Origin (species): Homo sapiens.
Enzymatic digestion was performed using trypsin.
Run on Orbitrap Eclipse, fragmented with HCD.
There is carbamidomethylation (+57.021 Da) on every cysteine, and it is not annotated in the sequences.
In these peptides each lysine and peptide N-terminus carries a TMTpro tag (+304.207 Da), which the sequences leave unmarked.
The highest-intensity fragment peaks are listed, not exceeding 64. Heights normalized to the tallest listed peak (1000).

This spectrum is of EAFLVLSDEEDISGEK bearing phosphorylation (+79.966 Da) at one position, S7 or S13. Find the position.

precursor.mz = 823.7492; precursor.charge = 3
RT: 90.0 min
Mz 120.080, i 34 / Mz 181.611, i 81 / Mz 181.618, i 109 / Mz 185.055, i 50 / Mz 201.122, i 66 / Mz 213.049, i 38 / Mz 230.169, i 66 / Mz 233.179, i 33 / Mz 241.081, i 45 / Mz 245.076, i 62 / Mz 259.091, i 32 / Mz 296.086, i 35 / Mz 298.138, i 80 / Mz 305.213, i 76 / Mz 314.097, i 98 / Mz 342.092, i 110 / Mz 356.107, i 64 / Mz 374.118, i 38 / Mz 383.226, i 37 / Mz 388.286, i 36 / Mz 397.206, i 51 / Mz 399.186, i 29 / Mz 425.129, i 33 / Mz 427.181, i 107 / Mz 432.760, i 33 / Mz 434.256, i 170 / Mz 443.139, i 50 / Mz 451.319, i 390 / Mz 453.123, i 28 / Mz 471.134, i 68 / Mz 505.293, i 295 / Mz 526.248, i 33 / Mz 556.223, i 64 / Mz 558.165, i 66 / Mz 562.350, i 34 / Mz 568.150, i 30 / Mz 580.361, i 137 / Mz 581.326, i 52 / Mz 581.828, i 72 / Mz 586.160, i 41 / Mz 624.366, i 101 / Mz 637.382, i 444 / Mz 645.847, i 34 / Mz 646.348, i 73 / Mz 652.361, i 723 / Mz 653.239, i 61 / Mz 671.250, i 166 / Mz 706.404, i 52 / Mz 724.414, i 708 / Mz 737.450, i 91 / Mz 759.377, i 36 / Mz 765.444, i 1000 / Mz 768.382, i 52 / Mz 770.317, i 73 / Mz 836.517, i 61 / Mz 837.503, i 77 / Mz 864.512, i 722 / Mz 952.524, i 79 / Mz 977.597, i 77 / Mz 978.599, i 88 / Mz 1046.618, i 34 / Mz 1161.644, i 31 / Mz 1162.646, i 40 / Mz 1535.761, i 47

The position is S7, as in EAFLVLS(+79.97)DEEDISGEK. The evidence from y4+ at 724.414, y5+ at 837.503 and y6+ at 952.524 fits S7 and not S13.

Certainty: 99%
Fragment annotation:
  451.319 y1+
  580.361 y2+
  637.382 y3+
  724.414 y4+
  837.503 y5+
  952.524 y6+
  434.256 b1+
  505.293 b2+
  652.361 b3+
  765.444 b4+
  864.512 b5+
  977.597 b6+
  562.350 y2-H2O+
  706.404 y4-H2O+
  1046.618 b7-H3PO4+
  1161.644 b8-H3PO4+
  624.366 a3+
  737.450 a4+
  836.517 a5+
  201.122 int IS
  241.081 int EE-H2O
  245.076 int DE
  259.091 int EE
  356.107 int DEE-H2O
  374.118 int DEE
  120.080 Imm-F
  305.213 whole tag
  978.599 b6+ isotope
  1162.646 b8-H3PO4+ isotope